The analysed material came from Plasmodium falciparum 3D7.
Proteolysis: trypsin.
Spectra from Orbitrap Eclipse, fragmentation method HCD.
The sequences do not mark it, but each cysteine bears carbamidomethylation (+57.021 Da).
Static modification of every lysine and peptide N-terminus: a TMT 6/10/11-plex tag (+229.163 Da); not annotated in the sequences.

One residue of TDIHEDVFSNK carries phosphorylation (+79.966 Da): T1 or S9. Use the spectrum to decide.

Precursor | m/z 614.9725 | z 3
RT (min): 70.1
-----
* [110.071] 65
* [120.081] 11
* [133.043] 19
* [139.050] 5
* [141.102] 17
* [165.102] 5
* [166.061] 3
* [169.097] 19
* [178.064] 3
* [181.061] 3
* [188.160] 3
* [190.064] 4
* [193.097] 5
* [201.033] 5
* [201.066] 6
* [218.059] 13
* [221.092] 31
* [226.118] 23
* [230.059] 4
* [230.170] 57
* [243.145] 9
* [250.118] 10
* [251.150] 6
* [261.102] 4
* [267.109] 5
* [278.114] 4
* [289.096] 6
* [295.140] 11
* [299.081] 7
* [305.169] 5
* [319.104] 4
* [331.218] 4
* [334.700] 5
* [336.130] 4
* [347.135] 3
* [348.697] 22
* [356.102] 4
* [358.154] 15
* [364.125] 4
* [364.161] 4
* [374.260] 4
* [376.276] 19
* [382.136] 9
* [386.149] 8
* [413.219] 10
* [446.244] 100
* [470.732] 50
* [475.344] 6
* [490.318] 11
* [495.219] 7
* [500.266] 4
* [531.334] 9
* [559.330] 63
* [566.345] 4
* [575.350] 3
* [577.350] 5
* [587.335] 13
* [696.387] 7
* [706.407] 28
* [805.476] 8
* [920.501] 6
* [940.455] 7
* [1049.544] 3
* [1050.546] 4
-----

The observation of b4^2+ at 348.697, b2 at 446.244 and b6^2+ at 470.732 is consistent with S9 and inconsistent with T1. Site: S9. Peptide: TDIHEDVFS(+79.97)NK.

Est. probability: 99%
Fragment annotation: {"376.276": "y1 +K", "490.318": "y2 +N", "331.218": "b1 +T", "446.244": "b2 +D", "559.330": "b3 +I", "696.387": "b4 +H", "348.697": "b4^2+", "413.219": "b5^2+ +E", "940.455": "b6 +D", "470.732": "b6^2+", "706.407": "y4-H3PO4", "805.476": "y5-H3PO4", "920.501": "y6-H3PO4", "1049.544": "y7-H3PO4", "531.334": "a3", "251.150": "int(IH)", "267.109": "int(HE)", "364.125": "int(HED-H2O)", "382.136": "int(HED)", "495.219": "int(DIHE)", "110.071": "imm(H)", "120.081": "imm(F)", "230.170": "cleaved tag", "1050.546": "y7-H3PO4 iso1"}